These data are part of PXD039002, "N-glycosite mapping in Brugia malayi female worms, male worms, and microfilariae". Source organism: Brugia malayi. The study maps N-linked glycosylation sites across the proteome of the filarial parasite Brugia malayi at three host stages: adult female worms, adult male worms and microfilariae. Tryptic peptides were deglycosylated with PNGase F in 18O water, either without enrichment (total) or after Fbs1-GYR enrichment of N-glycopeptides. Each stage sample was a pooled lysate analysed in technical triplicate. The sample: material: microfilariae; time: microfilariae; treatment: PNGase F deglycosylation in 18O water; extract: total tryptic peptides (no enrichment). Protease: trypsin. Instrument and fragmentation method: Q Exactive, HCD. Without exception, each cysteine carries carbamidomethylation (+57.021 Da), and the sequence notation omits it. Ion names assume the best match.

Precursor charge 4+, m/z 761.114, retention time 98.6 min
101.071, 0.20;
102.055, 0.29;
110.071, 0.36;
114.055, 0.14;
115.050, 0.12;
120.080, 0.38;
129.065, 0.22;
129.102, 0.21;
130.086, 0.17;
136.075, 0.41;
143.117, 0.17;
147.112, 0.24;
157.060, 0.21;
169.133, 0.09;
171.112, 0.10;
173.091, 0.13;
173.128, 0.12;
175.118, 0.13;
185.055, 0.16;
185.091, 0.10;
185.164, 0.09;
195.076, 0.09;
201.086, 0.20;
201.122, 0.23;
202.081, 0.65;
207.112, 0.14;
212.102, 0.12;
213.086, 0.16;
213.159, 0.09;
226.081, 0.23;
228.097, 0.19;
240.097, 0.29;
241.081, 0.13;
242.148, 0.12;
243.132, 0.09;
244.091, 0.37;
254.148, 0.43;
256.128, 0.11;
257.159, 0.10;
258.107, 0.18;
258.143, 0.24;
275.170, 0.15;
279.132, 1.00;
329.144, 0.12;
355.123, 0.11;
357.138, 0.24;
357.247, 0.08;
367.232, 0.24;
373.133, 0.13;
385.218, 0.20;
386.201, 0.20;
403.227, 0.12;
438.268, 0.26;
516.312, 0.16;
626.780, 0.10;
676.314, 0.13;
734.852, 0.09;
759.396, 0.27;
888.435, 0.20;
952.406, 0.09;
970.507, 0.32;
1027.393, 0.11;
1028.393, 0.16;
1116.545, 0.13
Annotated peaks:
y1 +K 147.11
y2 +Q 275.17
y3 +Q 403.23
y4 +L 516.31
y6 +NE 759.40
y7 +E 888.44
y9 +DL 1116.55
b2 +SN 202.08
b14²⁺ 734.85
y1-H2O 129.10
y1-NH3 130.09
y2-H2O 257.16
y2-NH3 258.14
y3-H2O 385.22
y3-NH3 386.20
b2-NH3 185.06
b12-H2O²⁺ 626.78
b13-H2O²⁺ 676.31
int(NVD) 329.14
int(QED-H2O) 355.12
int(QED) 373.13
imm(Q) 101.07
imm(E) 102.06
imm(H) 110.07
imm(Y) 136.08
Call: SNVDYAHPDVATVVAEQEDLENELQQK [90%]
Explained intensity: 40%
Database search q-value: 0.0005
Source protein: BMA-ATTF-2, isoform b (Bma-attf-2, A0A0J9XYF3)
Residues: 309-335
Species: Brugia malayi
Order not shown by the fragments: S1-N2, V3-V14, A15-E18, D19-L20, N22-E23